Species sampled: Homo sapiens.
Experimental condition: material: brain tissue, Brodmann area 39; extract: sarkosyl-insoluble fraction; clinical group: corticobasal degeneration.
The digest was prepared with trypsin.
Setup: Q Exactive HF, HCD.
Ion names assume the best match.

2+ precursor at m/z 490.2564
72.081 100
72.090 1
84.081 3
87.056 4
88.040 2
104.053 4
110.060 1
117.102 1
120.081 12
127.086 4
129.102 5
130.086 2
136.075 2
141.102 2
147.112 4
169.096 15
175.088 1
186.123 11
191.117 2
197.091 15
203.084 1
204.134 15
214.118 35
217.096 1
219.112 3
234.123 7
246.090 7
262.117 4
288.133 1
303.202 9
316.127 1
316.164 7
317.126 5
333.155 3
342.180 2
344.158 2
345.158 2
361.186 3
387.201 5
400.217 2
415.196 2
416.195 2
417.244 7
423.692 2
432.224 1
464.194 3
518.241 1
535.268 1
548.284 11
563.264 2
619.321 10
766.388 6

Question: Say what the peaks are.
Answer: y1 at 147.112, y2 at 204.134, y3 at 303.202, y4 at 417.244, y5 at 548.284, y6 at 619.321, y7 at 766.388, b2 at 214.118, b3 at 361.186, b4 at 432.224, b5 at 563.264, y1-H2O at 129.102, y1-NH3 at 130.086, y4-NH3 at 400.217, b2-NH3 at 197.091, b3-NH3 at 344.158, b4-NH3 at 415.196, a2 at 186.123, a5 at 535.268, int(AM-CO) at 175.088, int(FA-CO) at 191.117, int(AM) at 203.084, int(FA) at 219.112, int(NF-CO) at 234.123, int(MN) at 246.090, int(NF) at 262.117, int(AMN) at 317.126, int(NFA) at 333.155, int(MNV) at 345.158, int(AMNV) at 416.195, int(NFAM) at 464.194, immonium V at 72.081, immonium K-NH3 at 84.081, immonium N at 87.056, immonium M at 104.053, immonium F at 120.081

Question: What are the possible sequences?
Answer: VNFAMNVGK (confident, 99%)

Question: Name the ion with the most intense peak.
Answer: The peak at m/z 72.081 is assigned to immonium V, which represents the immonium ion of valine.

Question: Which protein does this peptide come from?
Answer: Pyruvate kinase PKM (PKM, P14618), residues 490 to 498.